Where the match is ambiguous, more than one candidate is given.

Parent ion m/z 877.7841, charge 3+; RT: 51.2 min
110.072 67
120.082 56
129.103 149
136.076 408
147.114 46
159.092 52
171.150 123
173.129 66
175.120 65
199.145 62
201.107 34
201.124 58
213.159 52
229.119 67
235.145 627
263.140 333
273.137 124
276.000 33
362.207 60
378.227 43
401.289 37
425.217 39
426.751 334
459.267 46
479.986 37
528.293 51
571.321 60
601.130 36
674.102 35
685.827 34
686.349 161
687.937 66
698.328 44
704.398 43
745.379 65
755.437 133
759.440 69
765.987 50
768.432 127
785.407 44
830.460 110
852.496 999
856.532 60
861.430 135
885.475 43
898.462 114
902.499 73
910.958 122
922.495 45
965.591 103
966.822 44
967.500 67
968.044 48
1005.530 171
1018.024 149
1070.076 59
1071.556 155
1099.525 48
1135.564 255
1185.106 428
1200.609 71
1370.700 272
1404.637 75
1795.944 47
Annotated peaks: 136.08 is imm. Y, 159.09 is imm. W, 171.15 is int VV-28, 175.12 is y1, 199.15 is int VV, 201.12 is int VE-28, 229.12 is int VE, 235.15 is a2, 263.14 is b2, 362.21 is b3, 378.23 is y6^2+, 426.75 is y7^2+, 755.44 is y6, 852.50 is y7, 898.46 is y14^2+, 965.59 is y8, 1005.53 is y16^2+, 1135.56 is y18^2+, 1185.11 is y19^2+, 1795.94 is y14
Proposed peptides:
#1 YVVEMTIWEEEKELPPELQIR: 90%
Molecular formula: C120H187N27O37S
Theoretical neutral mass: 2630.3302 Da
Intensity explained: 58%
Cleavages seen: 8 of 20
Protein: E3 ubiquitin-protein ligase UBR1 (UBR1, Q8IWV7)
Residues the ladder does not order: Y1-V2, E4-M5, T6-I7, W8-E13, P16-I20

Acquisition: Biological source: Homo sapiens. The peptides result from digestion with trypsin. Fragment ions were generated by HCD.